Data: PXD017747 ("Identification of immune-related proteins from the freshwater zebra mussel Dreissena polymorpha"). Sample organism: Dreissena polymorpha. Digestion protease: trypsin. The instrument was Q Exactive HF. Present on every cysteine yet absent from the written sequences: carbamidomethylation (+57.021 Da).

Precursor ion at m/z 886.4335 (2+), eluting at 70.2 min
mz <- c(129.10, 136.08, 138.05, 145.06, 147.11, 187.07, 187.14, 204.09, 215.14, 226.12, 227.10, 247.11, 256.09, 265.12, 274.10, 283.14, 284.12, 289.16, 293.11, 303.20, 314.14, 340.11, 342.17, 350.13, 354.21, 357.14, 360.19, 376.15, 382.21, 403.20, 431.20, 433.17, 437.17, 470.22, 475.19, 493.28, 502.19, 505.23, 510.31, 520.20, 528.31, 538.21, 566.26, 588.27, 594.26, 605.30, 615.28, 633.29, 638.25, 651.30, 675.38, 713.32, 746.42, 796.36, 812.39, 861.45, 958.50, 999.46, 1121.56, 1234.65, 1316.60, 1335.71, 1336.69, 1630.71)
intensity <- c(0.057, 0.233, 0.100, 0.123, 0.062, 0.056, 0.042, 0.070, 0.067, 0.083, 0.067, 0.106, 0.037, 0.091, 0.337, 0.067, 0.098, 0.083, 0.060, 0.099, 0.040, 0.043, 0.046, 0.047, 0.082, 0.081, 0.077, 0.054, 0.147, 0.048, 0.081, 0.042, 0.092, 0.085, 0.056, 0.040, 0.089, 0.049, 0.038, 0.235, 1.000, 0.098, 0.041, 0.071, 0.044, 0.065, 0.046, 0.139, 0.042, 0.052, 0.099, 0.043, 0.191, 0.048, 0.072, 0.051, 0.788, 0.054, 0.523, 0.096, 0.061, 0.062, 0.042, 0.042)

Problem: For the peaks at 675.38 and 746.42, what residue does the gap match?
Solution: The gap amounts to 71.04; the matching residue is alanine (A) at residue mass 71.04.

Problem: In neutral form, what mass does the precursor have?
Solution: 1770.852 Da, where the mass equals 2 times (m/z − 1.00728).

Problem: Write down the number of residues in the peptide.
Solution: 16 residues in total.

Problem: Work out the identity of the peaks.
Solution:
147.11 → y(1)
303.20 → y(3)
528.31 → y(5)
675.38 → y(6)
746.42 → y(7)
861.45 → y(8)
958.50 → y(9)
1121.56 → y(10)
1234.65 → y(11)
145.06 → b(2)
274.10 → b(3)
437.17 → b(4)
538.21 → b(5)
651.30 → b(6)
129.10 → y(1)-H2O
256.09 → b(3)-H2O
520.20 → b(5)-H2O
633.29 → b(6)-H2O
796.36 → b(7)-H2O
187.07 → internal-GE
187.14 → internal-TI-CO
215.14 → internal-TI
226.12 → internal-PQ
247.11 → internal-YT-H2O
265.12 → internal-YT
283.14 → internal-PQG
284.12 → internal-PDA
293.11 → internal-EY
350.13 → internal-GEY
376.15 → internal-YPD
382.21 → internal-PQGV
431.20 → internal-PDAF
136.08 → imm. Y

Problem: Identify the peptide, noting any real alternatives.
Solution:
1) SGEYTIYPDAFPQGVK	near certain

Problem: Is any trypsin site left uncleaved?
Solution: Count: 0.

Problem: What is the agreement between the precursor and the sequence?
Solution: Calculation gives m/z 886.4305, hence an error of +3.4 ppm.

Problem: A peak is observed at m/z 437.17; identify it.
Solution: The peak at m/z 437.17 is assigned to b(4), which represents the first 4 residues (SGEY), charge 1+.